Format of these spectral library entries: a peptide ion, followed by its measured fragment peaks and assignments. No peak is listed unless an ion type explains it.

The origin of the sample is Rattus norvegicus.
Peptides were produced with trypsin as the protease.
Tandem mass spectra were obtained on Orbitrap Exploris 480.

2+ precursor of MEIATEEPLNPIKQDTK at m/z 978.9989
129.1022 691 y1-18
147.1127 172 y1
211.1443 84 internal PL
233.0949 172 a2
248.1605 287 y2
261.0903 999 b2
325.1876 109 internal PLN
363.1868 90 y3
374.1743 390 b3
445.2109 112 b4
491.2449 149 y4
577.3320 92 y10^2+
619.3409 304 y5
657.2900 90 b6-18
786.3365 84 b7-18
829.4781 644 y7
1153.6586 900 y10
1282.7001 243 y11
1411.7467 183 y12
1512.7928 319 y13
1583.8281 170 y14
Probability: 0.99